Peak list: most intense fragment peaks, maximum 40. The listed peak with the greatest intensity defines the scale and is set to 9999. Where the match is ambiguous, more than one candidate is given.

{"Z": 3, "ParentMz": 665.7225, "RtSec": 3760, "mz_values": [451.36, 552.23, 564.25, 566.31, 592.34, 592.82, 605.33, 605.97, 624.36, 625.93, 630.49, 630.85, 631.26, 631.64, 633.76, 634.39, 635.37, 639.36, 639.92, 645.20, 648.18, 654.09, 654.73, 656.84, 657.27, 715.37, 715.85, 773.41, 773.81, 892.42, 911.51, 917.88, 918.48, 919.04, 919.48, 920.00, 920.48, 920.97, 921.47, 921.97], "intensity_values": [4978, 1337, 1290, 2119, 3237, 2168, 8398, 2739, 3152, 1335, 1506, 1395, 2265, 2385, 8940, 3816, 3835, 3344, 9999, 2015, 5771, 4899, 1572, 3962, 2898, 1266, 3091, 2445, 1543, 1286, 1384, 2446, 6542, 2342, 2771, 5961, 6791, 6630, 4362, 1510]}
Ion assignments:
m/z 451.36: y(1) +K[+304.2071]
m/z 566.31: y(2) +D
m/z 892.42: y(5) +PND
m/z 552.23: b(7)++
m/z 715.85: b(10)++ +PND
m/z 773.41: b(11)++ +D
Best match: [+304.2071]-FTRPVVVPNDDK[+304.2071] (fairly high, 90%)
Molecular formula: C78[13C]14H149N19[15N]4O25
Calculated monoisotopic mass: 1994.1446 Da
Precursor mass error: +0.5 ppm
Explained intensity: 11%
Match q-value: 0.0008
Source protein: MaoC family protein (KY5_4770, A0A291QDZ2)
Precursor neutral mass: 1994.146 Da

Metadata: Biological source: Streptomyces formicae. Recorded for this sample: material: whole-cell biomass; medium: SFM agar; time: 5 days growth. For digestion, trypsin was used. Setup: Orbitrap Eclipse, CID. The fragment scans are low resolution (about ±0.5 m/z).